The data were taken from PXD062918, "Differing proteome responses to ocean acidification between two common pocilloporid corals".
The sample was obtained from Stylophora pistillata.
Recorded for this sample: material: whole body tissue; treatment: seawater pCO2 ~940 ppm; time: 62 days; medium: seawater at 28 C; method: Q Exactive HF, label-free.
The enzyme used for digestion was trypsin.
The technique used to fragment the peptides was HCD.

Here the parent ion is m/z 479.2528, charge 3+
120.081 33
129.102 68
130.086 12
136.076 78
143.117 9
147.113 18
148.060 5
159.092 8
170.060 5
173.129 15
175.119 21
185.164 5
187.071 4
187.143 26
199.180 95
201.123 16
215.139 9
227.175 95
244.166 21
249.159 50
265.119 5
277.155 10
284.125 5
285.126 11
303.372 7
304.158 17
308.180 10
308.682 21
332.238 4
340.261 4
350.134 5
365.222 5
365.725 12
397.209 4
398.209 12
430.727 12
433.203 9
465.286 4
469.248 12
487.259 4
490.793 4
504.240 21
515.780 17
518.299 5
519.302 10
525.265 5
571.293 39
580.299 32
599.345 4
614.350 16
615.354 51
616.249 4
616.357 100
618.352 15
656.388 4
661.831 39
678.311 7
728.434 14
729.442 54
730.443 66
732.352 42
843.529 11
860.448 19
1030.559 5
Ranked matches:
1. LYEGLKDLAEER (confidence 99%)
Mods: none
Calculated mass: 1434.7355 Da
Precursor mass error: +0.8 ppm
Matched intensity: 31%
Source protein: Spectrin beta chain, non-erythrocytic 1 (SPTBN1, A0A2B4S1X7)
Protein positions: 393-404
Protein's organism: Stylophora pistillata
Measured neutral mass: 1434.737 Da
Order not shown by the fragments: G4-L5, D7-L8
Identified fragments:
175.119 y1
304.158 y2
433.203 y3
504.240 y4
732.352 y6
860.448 y7
430.727 y7^2+
1030.559 y9
515.780 y9^2+
580.299 y10^2+
661.831 y11^2+
277.155 b2
571.293 y10-18^2+
249.159 a2
350.134 int. YEG
136.076 imm Y